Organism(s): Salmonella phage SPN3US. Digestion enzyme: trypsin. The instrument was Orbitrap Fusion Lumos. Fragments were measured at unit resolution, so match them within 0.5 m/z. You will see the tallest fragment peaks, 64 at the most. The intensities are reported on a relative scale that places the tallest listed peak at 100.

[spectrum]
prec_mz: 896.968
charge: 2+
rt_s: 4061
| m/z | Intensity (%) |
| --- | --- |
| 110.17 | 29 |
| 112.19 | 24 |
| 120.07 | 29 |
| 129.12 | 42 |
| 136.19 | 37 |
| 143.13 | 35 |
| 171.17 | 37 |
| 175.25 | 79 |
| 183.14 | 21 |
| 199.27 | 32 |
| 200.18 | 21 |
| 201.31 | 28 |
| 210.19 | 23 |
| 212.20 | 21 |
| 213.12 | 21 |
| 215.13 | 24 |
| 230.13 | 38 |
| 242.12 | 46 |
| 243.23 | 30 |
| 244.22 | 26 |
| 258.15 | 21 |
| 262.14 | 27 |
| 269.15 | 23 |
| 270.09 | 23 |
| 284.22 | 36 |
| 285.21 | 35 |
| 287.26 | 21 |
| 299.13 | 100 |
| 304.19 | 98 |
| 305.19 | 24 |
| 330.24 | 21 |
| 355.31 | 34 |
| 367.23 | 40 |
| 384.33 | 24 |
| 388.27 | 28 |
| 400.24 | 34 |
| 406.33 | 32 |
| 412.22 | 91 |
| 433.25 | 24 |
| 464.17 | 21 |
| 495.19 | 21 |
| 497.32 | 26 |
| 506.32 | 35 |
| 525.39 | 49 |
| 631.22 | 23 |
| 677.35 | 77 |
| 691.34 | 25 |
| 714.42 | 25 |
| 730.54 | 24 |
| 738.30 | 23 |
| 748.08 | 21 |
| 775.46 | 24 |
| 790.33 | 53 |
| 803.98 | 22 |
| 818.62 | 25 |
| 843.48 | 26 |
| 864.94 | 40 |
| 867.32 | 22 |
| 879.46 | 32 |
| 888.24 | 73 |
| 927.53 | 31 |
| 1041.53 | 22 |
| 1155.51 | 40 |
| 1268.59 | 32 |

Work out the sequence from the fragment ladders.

Precursor neutral mass is 1791.921 Da (m/z 896.968, charge state 2+).

y series, read from the C-terminus, starting from water plus a proton (19.018):
y1 175.25: +156.23 = R
y2 304.19: +128.94 = E
y(n) 677.35: +373.16 = an unassigned stretch
y(n) 790.33: +112.98 = L/I
y(n) 927.53: +137.20 = H
y(n) 1041.53: +114.00 = N
y(n) 1155.51: +113.98 = N
y(n) 1268.59: +113.08 = L/I
From the final y ion to the whole peptide (MH+): 524.34 = an unassigned stretch

Stepping through the b ions from the N-terminus, beginning from a proton (1.007):
b2 171.17: +170.16 = a gap, perhaps A + V, or G + L/I
b3 299.13: +127.96 = K/Q
b4 412.22: +113.09 = L/I
b5 525.39: +113.17 = L/I

Together the steps give [170.16](K/Q)LLLNNHL[373.16]ER, with each open stretch written as its mass. I and L are not distinguished.

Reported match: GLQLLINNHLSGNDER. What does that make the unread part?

Gap 170.16 -> GL (170.106)
Gap 373.16 -> SGND (373.123)
The peptide's calculated mass is 1791.923 Da.

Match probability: 99%
Fragment ions:
175.25 → y_1
304.19 → y_2
677.35 → y_6
790.33 → y_7
927.53 → y_8
464.17 → y_8++
1041.53 → y_9
1155.51 → y_10
1268.59 → y_11
691.34 → y_12++
748.08 → y_13++
171.17 → b_2
299.13 → b_3
412.22 → b_4
525.39 → b_5
143.13 → a_2
384.33 → a_4
497.32 → a_5
888.24 → prec-H2O++
110.17 → immonium H